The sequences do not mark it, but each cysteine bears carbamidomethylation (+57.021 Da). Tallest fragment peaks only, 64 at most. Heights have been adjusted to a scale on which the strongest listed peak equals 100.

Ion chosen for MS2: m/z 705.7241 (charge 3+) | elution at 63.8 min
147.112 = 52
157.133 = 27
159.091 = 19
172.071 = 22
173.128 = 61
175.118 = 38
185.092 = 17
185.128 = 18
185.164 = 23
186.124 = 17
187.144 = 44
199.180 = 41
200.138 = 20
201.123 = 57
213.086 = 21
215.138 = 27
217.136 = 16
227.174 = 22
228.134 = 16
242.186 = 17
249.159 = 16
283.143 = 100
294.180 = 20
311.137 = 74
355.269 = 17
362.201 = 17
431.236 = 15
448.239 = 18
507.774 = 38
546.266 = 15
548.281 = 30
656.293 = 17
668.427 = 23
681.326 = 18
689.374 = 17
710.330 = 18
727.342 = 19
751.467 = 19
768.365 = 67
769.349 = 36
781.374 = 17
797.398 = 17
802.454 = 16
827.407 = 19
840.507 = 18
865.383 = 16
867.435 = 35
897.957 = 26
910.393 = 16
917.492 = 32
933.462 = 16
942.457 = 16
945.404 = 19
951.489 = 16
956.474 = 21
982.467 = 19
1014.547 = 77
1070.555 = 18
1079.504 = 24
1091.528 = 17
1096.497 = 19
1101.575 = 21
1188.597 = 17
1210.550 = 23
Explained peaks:
mz,ion
1014.547,y9
201.123,y2-NH3
147.112,y1
507.774,y9 2+
917.492,y8
668.427,b6
1101.575,y10
200.138,y2-H2O
751.467,b7-H2O
840.507,b8
448.239,y4
242.186,b2
355.269,b3
689.374,y6
1188.597,y11
802.454,y7
Sequence: KLIEALTASSSPDLQLTEAK, confident
Mods: none
Chemical formula: C92H159N23O33
Calculated mass: 2114.1471 Da
Matched intensity: 27%
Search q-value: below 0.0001
Protein match: DHHA2 domain-containing protein (A0A7M7Q632)
Location: 315-334
Taxon: Nasonia vitripennis
Observed mass: 2114.150 Da
Residues the ladder does not order: K1-L2, E4-L6, T7-A8, Q15-L16, T17-A19

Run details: Sample from Nasonia vitripennis. Cleaved with trypsin. Spectrometer: Q Exactive HF.